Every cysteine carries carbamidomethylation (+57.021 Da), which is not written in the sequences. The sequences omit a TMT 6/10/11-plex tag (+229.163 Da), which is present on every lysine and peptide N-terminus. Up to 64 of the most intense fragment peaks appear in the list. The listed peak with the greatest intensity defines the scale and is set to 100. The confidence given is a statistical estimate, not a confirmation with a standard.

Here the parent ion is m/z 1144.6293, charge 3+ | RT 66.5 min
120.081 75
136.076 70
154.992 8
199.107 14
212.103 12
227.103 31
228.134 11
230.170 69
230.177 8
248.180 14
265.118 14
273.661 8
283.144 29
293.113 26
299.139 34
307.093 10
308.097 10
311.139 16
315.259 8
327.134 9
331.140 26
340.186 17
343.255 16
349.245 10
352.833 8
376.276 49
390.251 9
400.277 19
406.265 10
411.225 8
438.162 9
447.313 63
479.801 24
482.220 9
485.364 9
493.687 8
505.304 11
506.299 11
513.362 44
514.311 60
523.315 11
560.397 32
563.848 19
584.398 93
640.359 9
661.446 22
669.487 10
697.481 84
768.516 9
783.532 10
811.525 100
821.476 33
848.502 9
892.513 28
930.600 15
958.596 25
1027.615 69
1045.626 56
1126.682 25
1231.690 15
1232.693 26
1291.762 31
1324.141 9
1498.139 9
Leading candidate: LGLALNFSVFYYEILNNPELACTLAK
P(correct): 99%
Molecular formula: C155[13C]8H253N33[15N]2O43S
Error: +1.3 ppm
Explained intensity: 79%
Backbone bonds with an ion: 16 of 25
Protein: 14-3-3 protein theta (Ywhaq, P68255)
Location: 168-193
Protein's organism: Rattus norvegicus
Precursor neutral mass: 3430.866 Da
Fragment assignments: y1 at 376.276; y2 at 447.313; y3 at 560.397; y4 at 661.446; y5 at 821.476; y6 at 892.513; y9 at 1231.690; b1 at 343.255; b2 at 400.277; b3 at 513.362; b4 at 584.398; b5 at 697.481; b6 at 811.525; b7 at 958.596; b8 at 1045.626; b10 at 1291.762; b8-H2O at 1027.615; b9-H2O at 1126.682; a1 at 315.259; a3 at 485.364; a5 at 669.487; a6 at 783.532; a7 at 930.600; int(PE-CO) at 199.107; int(NP) at 212.103; int(PE) at 227.103; int(LN) at 228.134; int(YE-CO) at 265.118; int(FY-CO) at 283.144; int(YE) at 293.113; int(YY-CO) at 299.139; int(FY) at 311.139; int(YY) at 327.134; int(PEL) at 340.186; int(PELA) at 411.225; imm(F) at 120.081; imm(Y) at 136.076; cleaved tag at 230.170

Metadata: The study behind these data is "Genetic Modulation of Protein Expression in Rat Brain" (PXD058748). Organism(s): Rattus norvegicus. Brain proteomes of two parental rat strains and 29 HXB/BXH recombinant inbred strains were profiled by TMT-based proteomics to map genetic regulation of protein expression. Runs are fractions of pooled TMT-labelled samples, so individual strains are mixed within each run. The sample: material: whole brain. Proteins were cut into peptides with trypsin. Measured on Orbitrap Fusion (HCD).